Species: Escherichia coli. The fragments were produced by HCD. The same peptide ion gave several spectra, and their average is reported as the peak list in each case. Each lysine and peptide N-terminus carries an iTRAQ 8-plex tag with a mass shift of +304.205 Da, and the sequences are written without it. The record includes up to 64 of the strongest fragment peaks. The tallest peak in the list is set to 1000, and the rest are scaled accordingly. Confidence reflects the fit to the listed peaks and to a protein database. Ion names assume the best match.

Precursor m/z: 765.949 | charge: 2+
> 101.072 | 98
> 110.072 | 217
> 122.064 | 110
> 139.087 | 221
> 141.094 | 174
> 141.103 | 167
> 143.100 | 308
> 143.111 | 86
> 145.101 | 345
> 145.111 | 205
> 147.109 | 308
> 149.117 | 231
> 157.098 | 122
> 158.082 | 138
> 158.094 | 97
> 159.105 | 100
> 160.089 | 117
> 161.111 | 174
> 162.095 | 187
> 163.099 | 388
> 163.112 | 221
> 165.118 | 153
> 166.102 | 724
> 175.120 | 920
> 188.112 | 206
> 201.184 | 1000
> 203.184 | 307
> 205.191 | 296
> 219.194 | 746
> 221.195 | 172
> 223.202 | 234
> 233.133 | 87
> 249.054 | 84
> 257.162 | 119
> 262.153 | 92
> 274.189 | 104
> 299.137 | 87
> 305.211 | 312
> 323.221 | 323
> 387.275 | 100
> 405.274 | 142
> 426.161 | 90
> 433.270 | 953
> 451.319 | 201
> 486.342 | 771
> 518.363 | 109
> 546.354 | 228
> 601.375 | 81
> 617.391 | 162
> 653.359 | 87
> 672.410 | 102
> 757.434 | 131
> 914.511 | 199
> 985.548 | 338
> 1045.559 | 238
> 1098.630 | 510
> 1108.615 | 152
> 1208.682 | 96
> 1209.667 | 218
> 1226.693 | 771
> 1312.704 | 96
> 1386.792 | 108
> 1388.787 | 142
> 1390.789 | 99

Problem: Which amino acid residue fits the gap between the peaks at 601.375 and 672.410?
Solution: The spacing comes out at 71.035. That corresponds to alanine (A), residue mass 71.037.

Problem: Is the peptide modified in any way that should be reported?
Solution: Modifications to report: none.

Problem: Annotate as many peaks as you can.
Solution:
175.120  y1
274.189  y2
387.275  y3
486.342  y4
601.375  y5
672.410  y6
914.511  y8
985.548  y9
1098.630  y10
433.270  b1
546.354  b2
617.391  b3
1045.559  b7
158.094  y1-NH3
257.162  y2-NH3
405.274  a1
518.363  a2
757.434  precursor-NH3 2+
101.072  imm(Q)
305.211  whole tag

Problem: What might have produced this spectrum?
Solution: QLANQADVLVR
Estimated probability: 99%